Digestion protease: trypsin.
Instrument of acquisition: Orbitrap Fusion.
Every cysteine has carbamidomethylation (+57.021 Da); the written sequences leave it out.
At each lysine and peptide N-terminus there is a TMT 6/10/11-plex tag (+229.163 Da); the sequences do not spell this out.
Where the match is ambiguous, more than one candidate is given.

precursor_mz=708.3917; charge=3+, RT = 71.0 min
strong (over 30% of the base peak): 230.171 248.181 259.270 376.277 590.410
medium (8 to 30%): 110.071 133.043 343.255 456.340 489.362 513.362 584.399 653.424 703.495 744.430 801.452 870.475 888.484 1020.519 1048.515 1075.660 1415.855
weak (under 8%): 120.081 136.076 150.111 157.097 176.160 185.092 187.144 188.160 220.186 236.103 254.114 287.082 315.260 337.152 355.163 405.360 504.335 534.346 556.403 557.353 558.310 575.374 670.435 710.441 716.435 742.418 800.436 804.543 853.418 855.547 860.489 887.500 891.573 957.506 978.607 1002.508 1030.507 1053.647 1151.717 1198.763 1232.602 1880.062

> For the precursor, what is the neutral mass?
Result 2122.153 Da; calc: (m/z − 1.00728) × 3.

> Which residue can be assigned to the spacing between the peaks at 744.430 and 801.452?
Spacing 57.022 -> glycine (G), residue mass 57.021.

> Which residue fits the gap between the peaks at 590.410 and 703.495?
The difference is 113.085, which corresponds to leucine or isoleucine (L/I), residue mass 113.084.

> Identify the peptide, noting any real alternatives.
1. LLGACGSCPSSTITLK, probability 0.99

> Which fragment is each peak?
133.043 is immonium C(cam) | 157.097 is int(PS-CO) | 185.092 is int(PS) | 230.171 is intact tag | 315.260 is a1 | 343.255 is b1 | 376.277 is y1 | 456.340 is b2 | 489.362 is y2 | 513.362 is b3 | 556.403 is a4 | 584.399 is b4 | 590.410 is y3 | 703.495 is y4 | 716.435 is a5 | 744.430 is b5 | 801.452 is b6 | 804.543 is y5 | 860.489 is a7 | 870.475 is b7-H2O | 888.484 is b7 | 891.573 is y6 | 978.607 is y7 | 1020.519 is a8 | 1030.507 is b8-H2O | 1048.515 is b8 | 1075.660 is y8 | 1232.602 is b10

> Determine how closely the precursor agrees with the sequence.
That is an error of 0.0 ppm, since the calculated m/z is 708.3917.